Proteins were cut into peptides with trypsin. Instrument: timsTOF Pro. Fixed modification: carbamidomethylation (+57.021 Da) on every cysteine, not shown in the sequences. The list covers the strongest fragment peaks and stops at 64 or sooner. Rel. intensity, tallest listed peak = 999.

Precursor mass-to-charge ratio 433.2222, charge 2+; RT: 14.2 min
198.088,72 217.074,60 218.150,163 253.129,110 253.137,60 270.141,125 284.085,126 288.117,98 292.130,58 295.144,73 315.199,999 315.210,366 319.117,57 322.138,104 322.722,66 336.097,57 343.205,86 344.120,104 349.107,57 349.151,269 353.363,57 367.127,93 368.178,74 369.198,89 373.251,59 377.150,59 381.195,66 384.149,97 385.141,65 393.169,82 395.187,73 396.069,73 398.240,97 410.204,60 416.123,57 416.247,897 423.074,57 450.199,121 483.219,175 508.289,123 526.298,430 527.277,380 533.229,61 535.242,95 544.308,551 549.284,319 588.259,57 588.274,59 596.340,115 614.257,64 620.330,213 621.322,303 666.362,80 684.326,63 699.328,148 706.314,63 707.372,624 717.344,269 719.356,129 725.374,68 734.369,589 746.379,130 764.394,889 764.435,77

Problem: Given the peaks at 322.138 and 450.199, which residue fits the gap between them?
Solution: The spacing of 128.061 matches glutamine (Q), whose residue mass is 128.059.

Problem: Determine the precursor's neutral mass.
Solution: M = (m/z − 1.00728) × 2 = 864.430 Da.

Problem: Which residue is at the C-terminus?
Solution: Lysine, K.

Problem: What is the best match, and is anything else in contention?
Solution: TGYQTPAK
Match confidence: firm

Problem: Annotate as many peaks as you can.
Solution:
mz,ion
218.150,y2
292.130,internal YQ
315.199,y3
322.138,b3
349.151,internal GYQ
398.240,y4-H2O
416.247,y4
450.199,b4
526.298,y5-H2O
527.277,y5-NH3
533.229,b5-H2O
544.308,y5
707.372,y6
746.379,y7-H2O
764.394,y7

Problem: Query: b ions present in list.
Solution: b3 and b4.

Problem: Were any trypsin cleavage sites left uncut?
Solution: No, none.

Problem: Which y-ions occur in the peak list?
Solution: y2, y3, y4, y5, y6 and y7.

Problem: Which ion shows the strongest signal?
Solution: Identity of m/z 315.199: y3 - the last 3 residues (PAK), charge 1+.